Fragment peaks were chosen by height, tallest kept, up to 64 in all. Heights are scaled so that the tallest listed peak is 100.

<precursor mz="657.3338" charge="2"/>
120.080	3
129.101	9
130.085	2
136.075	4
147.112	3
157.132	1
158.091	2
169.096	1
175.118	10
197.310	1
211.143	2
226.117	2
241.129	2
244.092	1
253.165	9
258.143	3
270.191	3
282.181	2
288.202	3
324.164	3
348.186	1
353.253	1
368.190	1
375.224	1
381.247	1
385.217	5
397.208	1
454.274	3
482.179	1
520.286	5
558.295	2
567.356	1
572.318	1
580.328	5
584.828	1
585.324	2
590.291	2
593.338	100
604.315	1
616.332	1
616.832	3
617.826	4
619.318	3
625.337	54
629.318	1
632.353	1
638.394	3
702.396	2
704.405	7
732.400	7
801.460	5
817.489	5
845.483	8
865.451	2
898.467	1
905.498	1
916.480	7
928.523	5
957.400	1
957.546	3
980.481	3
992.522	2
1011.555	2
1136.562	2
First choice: LRDYAILM[Oxidation]M[Oxidation]R
Reliability: firm
Other contenders: none found
Mods: oxidation on M8 and oxidation on M9
Molecular formula: C56H96N16O16S2
Calculated monoisotopic mass: 1312.6632 Da
Precursor mass error: -7.7 ppm
Cleavages seen: 7 of 9
Protein match: Carbamoyl-phosphate synthase, large subunit (carB, A5FNT7)
Protein positions: 265-274
Residues whose order the peaks leave open: L1-R2, Y4-A5
Assignments: 625.337 [prec-CH4SO 2+]; 175.118 [y1]; 253.165 [b2-NH3]; 845.483 [b7]; 732.400 [b6]; 704.405 [a6]; 817.489 [a7]; 928.523 [b8-CH4SO]; 385.217 [b3]; 136.075 [imm Y]; 270.191 [b2]; 980.481 [y8-CH4SO]; 619.318 [b5]; 865.451 [y7-CH4SO]; 702.396 [y6-CH4SO]; 992.522 [b8]; 158.091 [y1-NH3]; 368.190 [b3-NH3]

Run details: Sample organism: Flavobacterium johnsoniae UW101. Proteolytic enzyme: trypsin. Spectra from Orbitrap Fusion Lumos.